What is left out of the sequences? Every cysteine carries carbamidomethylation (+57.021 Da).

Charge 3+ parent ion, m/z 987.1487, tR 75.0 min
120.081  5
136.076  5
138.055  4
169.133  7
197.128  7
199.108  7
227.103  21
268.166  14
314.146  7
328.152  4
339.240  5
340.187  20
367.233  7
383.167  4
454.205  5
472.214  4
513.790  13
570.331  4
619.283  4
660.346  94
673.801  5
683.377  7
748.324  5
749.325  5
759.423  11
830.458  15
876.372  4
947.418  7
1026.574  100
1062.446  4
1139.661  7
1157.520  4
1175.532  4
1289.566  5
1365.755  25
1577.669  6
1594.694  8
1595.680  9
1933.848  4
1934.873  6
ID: GGAGASAFEQADLNGM(ox)TPELPVAVPSGPFR
Match probability: 99%
Other possibilities: -
Modifications: oxidation on M16 | Chemical formula: C129H199N35O43S | Bonds covered: 15 of 29 | Source protein: Rho GTPase-activating protein 45 (ARHGAP45, Q92619) | Species: Homo sapiens
Ions assigned:
120.081  5 <immonium F>
136.076  5 <n/a>
138.055  4 <n/a>
169.133  7 <internal-PV-CO>
197.128  7 <internal-PV>
199.108  7 <internal-TP>
227.103  21 <internal-PE>
268.166  14 <internal-PVA>
314.146  7 <b5>
328.152  4 <internal-TPE>
339.240  5 <n/a>
340.187  20 <internal-PEL>
367.233  7 <internal-PVAV>
383.167  4 <b6-H2O>
454.205  5 <b7-H2O>
472.214  4 <b7>
513.790  13 <y10 2+>
570.331  4 <y11 2+>
619.283  4 <b8>
660.346  94 <y6>
673.801  5 <n/a>
683.377  7 <y13 2+>
748.324  5 <b9>
749.325  5 <n/a>
759.423  11 <y7>
830.458  15 <y8>
876.372  4 <b10>
947.418  7 <b11>
1026.574  100 <y10>
1062.446  4 <b12>
1139.661  7 <y11>
1157.520  4 <b13-H2O>
1175.532  4 <b13>
1289.566  5 <b14>
1365.755  25 <y13>
1577.669  6 <b17-NH3>
1594.694  8 <b17>
1595.680  9 <n/a>
1933.848  4 <b20>
1934.873  6 <n/a>

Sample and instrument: The sample material stems from Homo sapiens. Experimental condition: strain: Jurkat; extract: K-GG peptide immunoprecipitation; method: SILAC triple labelling (light/medium/heavy), basic reversed-phase fractionation; fraction: basic reversed-phase fraction 5. Fragmentation | HCD.